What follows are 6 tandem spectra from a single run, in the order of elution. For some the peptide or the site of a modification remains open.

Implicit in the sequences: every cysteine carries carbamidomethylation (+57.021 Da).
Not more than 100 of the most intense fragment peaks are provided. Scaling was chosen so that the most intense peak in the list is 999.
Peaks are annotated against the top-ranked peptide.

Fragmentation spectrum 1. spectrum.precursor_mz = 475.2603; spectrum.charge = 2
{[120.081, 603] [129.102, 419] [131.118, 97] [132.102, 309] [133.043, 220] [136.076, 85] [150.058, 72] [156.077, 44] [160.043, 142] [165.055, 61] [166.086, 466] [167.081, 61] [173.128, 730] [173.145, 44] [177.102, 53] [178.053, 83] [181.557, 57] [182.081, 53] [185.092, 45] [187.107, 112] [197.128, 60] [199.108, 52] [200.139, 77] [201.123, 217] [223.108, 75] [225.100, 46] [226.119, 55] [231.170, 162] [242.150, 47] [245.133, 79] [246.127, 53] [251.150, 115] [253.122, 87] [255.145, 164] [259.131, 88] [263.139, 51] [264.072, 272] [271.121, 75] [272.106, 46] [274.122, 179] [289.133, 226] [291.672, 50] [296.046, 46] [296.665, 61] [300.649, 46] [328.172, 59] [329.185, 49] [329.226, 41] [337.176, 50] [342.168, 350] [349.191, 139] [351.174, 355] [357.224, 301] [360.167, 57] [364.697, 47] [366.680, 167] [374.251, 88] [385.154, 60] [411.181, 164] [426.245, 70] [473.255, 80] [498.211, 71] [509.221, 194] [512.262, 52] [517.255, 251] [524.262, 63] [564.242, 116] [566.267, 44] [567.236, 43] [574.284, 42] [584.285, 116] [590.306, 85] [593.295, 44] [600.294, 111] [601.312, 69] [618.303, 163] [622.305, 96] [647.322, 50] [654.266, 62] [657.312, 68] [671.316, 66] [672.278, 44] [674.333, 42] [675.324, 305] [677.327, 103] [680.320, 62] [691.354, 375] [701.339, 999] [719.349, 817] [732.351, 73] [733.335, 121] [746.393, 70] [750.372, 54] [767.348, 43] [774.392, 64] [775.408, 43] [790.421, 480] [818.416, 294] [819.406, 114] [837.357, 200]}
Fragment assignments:
132.102,y1
231.170,y2
593.295,y5
357.224,b3
517.255,b4
259.131,b4²⁺
618.303,b5
719.349,b6
818.416,b7
775.408,y7-H2O
600.294,b5-H2O
300.649,b5-H2O²⁺
701.339,b6-H2O
351.174,b6-H2O²⁺
329.226,a3
590.306,a5
691.354,a6
790.421,a7
133.043,imm C(cam)
First choice: RSICTTVL
Match confidence: 80%
Likely also present: ICLHSSSF [z=2] - y1 166.086, b2 274.122, b4 524.262, y5 564.242, y6 677.327, y7 837.357

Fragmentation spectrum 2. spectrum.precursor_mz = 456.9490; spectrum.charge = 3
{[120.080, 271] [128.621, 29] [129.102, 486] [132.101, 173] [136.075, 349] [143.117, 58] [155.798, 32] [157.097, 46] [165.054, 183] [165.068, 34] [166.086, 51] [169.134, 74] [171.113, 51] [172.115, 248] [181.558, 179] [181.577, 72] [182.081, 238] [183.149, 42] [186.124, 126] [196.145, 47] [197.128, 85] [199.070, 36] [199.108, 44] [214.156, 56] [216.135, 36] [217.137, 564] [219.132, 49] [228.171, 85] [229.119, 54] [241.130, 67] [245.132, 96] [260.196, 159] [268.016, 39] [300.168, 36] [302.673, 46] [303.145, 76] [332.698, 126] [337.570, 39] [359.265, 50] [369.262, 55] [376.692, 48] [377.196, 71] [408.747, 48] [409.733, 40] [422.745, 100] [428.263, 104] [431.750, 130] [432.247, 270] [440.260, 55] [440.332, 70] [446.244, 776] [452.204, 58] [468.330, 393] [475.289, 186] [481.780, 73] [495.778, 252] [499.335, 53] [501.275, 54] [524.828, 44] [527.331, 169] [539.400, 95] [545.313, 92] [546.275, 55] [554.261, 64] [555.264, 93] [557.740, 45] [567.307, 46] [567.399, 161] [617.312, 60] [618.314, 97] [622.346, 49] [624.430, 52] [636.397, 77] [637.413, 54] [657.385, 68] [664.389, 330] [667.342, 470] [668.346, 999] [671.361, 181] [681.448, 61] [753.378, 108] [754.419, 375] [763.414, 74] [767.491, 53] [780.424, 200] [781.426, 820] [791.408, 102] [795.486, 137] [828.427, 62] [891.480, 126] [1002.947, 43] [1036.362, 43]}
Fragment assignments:
132.101,y1
475.289,y5
369.262,b3
468.330,b4
567.399,b5
681.448,b7
795.486,b9
539.400,a5
767.491,a9
First choice: RLVVVGGGGVGKSAL
Match confidence: 90%

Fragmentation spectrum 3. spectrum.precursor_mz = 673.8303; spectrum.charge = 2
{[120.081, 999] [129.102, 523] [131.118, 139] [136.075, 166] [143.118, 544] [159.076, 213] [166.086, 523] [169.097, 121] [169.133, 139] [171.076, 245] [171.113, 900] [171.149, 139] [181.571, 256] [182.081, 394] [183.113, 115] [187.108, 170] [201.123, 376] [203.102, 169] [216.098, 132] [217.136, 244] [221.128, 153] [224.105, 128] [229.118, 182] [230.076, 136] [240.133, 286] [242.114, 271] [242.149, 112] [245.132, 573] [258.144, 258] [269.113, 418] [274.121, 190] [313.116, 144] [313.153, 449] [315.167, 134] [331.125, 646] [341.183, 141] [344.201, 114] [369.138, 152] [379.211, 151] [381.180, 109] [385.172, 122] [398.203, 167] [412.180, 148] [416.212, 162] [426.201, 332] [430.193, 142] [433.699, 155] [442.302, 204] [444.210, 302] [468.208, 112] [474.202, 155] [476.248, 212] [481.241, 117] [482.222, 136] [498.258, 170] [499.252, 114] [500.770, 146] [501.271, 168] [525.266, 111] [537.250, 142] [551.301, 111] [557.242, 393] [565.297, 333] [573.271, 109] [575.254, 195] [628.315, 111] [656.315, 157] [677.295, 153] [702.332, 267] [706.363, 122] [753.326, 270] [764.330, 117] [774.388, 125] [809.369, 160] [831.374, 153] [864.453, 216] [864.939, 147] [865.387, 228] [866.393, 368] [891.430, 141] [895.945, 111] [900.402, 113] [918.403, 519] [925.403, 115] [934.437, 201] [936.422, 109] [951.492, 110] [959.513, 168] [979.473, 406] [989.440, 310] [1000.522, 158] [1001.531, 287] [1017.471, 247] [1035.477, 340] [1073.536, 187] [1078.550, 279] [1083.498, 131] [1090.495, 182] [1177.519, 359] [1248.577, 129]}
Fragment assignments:
182.081,y1
269.113,y2
1073.536,y10
274.121,b2
809.369,b7
866.393,b8
433.699,b8²⁺
979.473,b9
1078.550,b10
481.241,b9-H2O²⁺
136.075,imm Y
First choice: LCNNVAHGIVSY
Match confidence: 90%
Likely also present: VASTASEKCTFF [z=2] - y1 166.086, b2 171.113, b3 258.144, y2 313.153, y5 702.332, y6 831.374, y7 918.403, y8 989.440, b10 1035.477, y10 1177.519

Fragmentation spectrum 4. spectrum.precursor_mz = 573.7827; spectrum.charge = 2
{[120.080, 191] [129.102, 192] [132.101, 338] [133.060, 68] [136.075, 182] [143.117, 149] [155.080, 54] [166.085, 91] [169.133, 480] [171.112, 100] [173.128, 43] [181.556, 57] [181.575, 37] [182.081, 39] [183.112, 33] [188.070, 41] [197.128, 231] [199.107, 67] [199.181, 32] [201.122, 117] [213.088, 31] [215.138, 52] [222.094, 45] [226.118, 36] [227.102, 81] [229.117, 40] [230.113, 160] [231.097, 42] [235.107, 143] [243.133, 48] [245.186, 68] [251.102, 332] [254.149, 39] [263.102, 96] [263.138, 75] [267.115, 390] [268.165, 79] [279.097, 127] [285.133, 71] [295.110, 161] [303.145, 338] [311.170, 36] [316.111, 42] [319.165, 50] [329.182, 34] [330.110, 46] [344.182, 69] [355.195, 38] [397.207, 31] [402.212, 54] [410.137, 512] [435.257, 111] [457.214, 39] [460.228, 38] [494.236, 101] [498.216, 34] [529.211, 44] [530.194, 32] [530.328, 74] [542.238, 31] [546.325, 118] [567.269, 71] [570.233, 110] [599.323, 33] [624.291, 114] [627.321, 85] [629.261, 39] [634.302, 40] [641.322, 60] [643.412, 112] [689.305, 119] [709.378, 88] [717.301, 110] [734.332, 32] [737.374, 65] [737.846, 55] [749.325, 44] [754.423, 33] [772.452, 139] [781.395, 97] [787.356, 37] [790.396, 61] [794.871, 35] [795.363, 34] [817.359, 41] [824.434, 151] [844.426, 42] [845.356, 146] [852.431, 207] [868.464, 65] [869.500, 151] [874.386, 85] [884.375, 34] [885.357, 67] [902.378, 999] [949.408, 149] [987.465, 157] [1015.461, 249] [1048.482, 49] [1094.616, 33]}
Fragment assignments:
132.101,y1
245.186,y2
868.464,y8
279.097,b2
570.233,b5
717.301,b6
845.356,b7
902.378,b8
1015.461,b9
884.375,b8-H2O
885.357,b8-NH3
251.102,a2
542.238,a5
689.305,a6
817.359,a7
874.386,a8
987.465,a9
567.269,internal PHFQG
120.080,imm F
136.075,imm Y
First choice: DYGPHFQGIL
Match confidence: 90%
Likely also present: NGERAVPGAPELLERL [z=3] - b4 457.214, y4 530.328, b6 627.321, y5 643.412, y6 772.452, b8 781.395, b9 852.431, y10 1094.616

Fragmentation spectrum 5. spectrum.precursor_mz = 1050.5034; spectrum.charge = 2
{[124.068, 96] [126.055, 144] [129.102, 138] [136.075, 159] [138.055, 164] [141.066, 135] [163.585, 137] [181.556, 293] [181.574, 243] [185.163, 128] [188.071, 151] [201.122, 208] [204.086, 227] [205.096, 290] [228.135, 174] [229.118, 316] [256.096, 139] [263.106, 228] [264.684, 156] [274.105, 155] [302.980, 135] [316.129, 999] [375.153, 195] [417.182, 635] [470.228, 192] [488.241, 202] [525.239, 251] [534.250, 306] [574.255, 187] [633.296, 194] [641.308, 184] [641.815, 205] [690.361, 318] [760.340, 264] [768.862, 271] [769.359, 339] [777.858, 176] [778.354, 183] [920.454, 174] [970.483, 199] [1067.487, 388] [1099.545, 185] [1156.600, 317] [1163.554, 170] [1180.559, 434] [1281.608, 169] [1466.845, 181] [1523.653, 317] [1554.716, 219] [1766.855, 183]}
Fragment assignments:
205.096,y1
228.135,b2
690.361,b6
920.454,b8
1067.487,b9
534.250,b9²⁺
1180.559,b10
1281.608,b11
641.308,b11²⁺
1554.716,b14
777.858,b14²⁺
1766.855,b16
316.129,y2-H2O
574.255,b5-NH3
525.239,b9-H2O²⁺
1163.554,b10-NH3
768.862,b14-H2O²⁺
769.359,b14-NH3²⁺
201.122,internal VT
229.118,internal VE
274.105,internal GTD
375.153,internal TGTD
641.815,b11²⁺ iso1
778.354,b14²⁺ iso1
First choice: QVEHPVTEM(ox)ITGTDLVEW
Match confidence: 98%

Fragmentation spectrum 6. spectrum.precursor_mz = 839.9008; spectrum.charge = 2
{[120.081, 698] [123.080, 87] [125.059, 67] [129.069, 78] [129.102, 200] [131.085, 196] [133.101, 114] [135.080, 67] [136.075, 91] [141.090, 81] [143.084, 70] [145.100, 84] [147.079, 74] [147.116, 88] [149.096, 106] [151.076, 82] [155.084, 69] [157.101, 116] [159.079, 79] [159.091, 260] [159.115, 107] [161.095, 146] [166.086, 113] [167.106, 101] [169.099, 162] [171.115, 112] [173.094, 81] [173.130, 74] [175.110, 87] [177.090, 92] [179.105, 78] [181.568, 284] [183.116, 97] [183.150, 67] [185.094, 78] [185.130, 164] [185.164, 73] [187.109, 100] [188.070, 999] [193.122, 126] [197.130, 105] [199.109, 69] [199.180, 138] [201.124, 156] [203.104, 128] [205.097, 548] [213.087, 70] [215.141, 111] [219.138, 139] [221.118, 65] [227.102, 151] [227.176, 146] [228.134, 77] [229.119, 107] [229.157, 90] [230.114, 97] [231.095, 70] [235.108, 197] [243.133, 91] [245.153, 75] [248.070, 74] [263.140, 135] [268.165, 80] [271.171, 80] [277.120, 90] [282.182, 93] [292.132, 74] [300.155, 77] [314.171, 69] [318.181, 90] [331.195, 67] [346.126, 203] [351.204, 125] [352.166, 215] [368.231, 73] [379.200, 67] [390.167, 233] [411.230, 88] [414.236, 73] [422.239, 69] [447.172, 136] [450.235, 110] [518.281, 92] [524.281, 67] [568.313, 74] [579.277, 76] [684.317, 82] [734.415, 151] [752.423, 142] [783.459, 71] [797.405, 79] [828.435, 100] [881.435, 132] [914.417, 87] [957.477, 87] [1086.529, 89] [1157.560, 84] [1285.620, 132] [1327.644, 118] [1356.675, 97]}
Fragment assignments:
205.097,y1
352.166,y2
185.130,b2
414.236,b4
568.313,b6
752.423,b8
1327.644,b13
268.165,b3-H2O
734.415,b8-H2O
282.182,internal PLA
314.171,internal LAE
346.126,internal TED
447.172,internal TTED
120.081,imm F
159.091,imm W
First choice: IATQGPLAETTEDFW
Match confidence: 90%

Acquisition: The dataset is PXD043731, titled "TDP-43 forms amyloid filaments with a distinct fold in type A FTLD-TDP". Sample from Homo sapiens. The study determines cryo-EM structures of assembled TDP-43 filaments from prefrontal cortex of individuals with type A FTLD-TDP. Mass spectrometry of the sarkosyl-insoluble, pronase-treated filament fraction was used to identify post-translational modifications of assembled TDP-43. The two runs are STAGE-tip fractions of chymotryptic digests; there is no control group. Protease for the digest: chymotrypsin. The mass spectrometer used was Orbitrap Eclipse, with HCD as the fragmentation method.